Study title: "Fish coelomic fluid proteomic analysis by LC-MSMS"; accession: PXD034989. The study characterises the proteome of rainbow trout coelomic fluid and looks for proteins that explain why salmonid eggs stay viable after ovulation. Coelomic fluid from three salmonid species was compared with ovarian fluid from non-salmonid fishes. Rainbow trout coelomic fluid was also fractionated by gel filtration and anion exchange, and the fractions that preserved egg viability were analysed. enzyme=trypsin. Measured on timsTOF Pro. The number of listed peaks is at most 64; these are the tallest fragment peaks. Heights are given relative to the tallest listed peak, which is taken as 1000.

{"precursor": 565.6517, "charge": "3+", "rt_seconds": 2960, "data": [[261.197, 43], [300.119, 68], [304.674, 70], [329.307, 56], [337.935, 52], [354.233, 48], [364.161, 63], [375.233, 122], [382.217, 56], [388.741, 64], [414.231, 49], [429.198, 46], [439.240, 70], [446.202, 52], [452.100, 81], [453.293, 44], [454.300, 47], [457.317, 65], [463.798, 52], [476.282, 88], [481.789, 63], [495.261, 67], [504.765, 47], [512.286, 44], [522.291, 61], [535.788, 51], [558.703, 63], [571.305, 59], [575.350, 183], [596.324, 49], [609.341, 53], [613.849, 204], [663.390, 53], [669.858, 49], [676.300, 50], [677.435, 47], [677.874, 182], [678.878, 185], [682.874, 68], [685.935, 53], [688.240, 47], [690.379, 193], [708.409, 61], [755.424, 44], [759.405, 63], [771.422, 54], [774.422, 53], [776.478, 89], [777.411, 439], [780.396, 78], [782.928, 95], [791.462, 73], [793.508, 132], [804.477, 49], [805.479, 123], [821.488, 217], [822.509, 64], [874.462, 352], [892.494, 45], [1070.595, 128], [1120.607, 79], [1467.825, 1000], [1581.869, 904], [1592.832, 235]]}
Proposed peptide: LNLQRPVPSDVTISR
P(correct): 0.90
PTMs: none; Molecular formula: C73H127N23O23; Calculated mass: 1693.9475 Da; Bond coverage: 11 of 14; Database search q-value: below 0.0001
Fragment ions:
375.233: y_3
476.282: y_4
575.350: y_5
690.379: y_6
777.411: y_7
874.462: y_8
1070.595: y_10
535.788: y_10++
613.849: y_11++
677.874: y_12++
1467.825: y_13
1581.869: y_14
821.488: b_7
1120.607: b_10
759.405: y_7-H2O
782.928: y_14-NH3++
304.674: b_5-NH3++
804.477: b_7-NH3
708.409: b_13-H2O++
793.508: a_7
300.119: internal PSD
382.217: internal QRP